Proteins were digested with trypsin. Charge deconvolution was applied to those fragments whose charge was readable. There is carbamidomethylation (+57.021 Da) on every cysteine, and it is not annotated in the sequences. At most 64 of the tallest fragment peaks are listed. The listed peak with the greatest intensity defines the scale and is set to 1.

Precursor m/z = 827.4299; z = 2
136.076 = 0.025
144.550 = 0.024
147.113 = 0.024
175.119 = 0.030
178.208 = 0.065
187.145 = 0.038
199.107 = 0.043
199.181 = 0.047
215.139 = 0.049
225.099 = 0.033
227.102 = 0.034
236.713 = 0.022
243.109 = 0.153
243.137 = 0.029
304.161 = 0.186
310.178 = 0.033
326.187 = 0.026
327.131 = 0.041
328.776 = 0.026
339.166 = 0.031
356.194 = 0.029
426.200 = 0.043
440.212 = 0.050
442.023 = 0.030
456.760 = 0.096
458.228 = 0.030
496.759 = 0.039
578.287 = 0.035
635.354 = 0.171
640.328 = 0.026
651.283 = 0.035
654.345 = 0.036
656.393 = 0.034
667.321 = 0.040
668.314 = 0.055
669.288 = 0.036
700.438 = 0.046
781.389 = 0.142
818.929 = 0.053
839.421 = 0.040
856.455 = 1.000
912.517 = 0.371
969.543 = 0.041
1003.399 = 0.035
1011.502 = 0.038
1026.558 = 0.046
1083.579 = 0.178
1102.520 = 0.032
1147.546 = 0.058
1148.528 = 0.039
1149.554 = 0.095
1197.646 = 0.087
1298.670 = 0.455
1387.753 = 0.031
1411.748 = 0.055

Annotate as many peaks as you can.
mz,ion
175.12,y1
187.15,int. IT-CO
215.14,int. IT
225.10,b2-H2O
243.11,b2
304.16,y2
339.17,b3-NH3
356.19,b3
440.21,b4-NH3
667.32,b6-H2O
781.39,b7-NH3
818.93,precursor-NH3++
839.42,y7-NH3
856.46,y7
969.54,y8
1083.58,y9
1298.67,y11
1411.75,y12

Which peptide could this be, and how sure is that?
1. QNITNNIPQVLDER (confidence 99%)

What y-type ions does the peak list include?
y1, y2, y7, y8, y9, y11 and y12.

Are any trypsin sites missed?
No missed sites.

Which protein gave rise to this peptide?
Protein-associating with the carboxyl-terminal domain of ezrin (LOC113492504, A0A7E5VBW5, Trichoplusia ni), residues 526 to 539.